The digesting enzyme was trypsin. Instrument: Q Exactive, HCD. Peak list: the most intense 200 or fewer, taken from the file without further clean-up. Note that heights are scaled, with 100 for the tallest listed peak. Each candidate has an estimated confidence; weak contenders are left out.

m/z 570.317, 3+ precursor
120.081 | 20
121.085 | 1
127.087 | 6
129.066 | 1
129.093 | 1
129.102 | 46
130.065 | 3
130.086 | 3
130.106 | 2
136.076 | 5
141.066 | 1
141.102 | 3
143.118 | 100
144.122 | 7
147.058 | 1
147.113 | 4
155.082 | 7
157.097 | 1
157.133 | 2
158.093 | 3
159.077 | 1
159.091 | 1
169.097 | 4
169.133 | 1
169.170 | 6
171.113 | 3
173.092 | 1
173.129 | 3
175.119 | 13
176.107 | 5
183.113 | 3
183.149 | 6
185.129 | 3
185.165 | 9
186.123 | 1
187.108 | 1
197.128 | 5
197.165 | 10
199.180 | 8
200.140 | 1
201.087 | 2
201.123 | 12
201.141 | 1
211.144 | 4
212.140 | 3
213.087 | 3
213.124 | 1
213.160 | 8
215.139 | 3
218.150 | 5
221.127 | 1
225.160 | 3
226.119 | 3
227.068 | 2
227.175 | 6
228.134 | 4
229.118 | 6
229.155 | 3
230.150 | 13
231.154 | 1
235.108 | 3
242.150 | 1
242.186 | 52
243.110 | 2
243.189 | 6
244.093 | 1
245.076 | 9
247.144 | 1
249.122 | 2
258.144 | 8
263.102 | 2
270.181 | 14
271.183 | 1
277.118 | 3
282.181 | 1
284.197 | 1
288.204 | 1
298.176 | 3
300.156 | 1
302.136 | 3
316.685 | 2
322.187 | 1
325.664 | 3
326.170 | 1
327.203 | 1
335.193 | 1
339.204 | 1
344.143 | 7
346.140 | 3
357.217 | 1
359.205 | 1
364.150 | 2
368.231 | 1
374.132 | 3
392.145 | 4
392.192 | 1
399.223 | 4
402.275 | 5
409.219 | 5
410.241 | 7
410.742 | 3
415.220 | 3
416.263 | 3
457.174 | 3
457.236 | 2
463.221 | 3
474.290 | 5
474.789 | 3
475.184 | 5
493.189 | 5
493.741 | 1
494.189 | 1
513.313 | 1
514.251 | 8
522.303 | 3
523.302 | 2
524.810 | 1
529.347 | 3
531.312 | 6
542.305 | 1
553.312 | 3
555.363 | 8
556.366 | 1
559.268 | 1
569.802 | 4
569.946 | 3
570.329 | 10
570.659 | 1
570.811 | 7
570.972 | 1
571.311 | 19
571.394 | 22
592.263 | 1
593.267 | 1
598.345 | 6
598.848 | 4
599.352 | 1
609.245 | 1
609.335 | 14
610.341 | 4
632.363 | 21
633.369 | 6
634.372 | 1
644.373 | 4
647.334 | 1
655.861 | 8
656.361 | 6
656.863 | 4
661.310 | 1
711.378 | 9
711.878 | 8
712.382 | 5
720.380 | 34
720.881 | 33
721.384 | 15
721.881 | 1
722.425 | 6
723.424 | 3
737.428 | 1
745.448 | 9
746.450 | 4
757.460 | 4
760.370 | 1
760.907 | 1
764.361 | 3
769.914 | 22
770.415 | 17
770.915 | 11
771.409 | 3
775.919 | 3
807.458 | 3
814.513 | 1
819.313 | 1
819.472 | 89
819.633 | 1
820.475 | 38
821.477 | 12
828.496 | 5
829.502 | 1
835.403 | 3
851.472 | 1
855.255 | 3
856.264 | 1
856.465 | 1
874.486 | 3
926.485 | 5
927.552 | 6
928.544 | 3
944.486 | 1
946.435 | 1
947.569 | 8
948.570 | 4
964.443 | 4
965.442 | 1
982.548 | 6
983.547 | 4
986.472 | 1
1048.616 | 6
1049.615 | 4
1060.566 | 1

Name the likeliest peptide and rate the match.
[Carbamidomethyl]-IVEDFTKPLSLSFR (0.85) or another sequence or form (0.15)

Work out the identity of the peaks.
- a1, 143.118
- y7, 819.472
- a2, 242.186
- y7 isotope, 820.475
- y12++, 720.380
- y12++ isotope, 720.881
- y13++, 769.914
- Imm-F, 120.081
- y13++ isotope, 770.415
- y12++ 2nd isotope, 721.384
- b2, 270.181
- y5, 609.335
- int TK, 230.150
- y1, 175.119
- int LS, 201.123
- y7 2nd isotope, 821.477
- y13++ 2nd isotope, 770.915
- int ED, 245.076
- y12-H2O++, 711.378
- b4, 514.251
- y11++, 655.861
- y8, 947.569
- y12-H2O++ isotope, 711.878
- y7++, 410.241
- a1 isotope, 144.122
- int VED, 344.143
- y10++, 598.345
- int PL-CO, 183.149
- y11++ isotope, 656.361
- a2 isotope, 243.189
- y6, 722.425
- y9, 1048.616
- int VE, 229.118
- y8++, 474.290
- y3, 409.219
- y12-H2O++ 2nd isotope, 712.382
- b3, 399.223
- int EDF, 392.145
- int PL, 211.144
- y11++ 2nd isotope, 656.863
- y10++ isotope, 598.848
- y8 isotope, 948.570
- y5 isotope, 610.341
- y9 isotope, 1049.615
- y4, 522.303
- int LS-CO, 173.129
- b1, 171.113
- y7++ isotope, 410.742
- int DFT-H2O, 346.140
- int LS-H2O, 183.113
- int TK-H2O, 212.140
- y1-NH3, 158.093
- int SF, 235.108
- y8++ isotope, 474.789
- y6 isotope, 723.424
- int PLS, 298.176
- int EDF-H2O, 374.132
- y4 isotope, 523.302
- int ED-H2O, 227.068
- int DF, 263.102
- int FT, 249.122
- int DFT, 364.150
- int FT-CO, 221.127
- y9++, 524.810
- b2 isotope, 271.183
- y2, 322.187
- y10++ 2nd isotope, 599.352
- Imm-F isotope, 121.085
- int TK isotope, 231.154
- int TKP, 327.203
- y12++ 3rd isotope, 721.881
- y13-H2O++, 760.907
- y3-NH3, 392.192

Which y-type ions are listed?
y1, y2, y3, y4, y5, y6, y7, y8, y9, y10, y11, y12 and y13.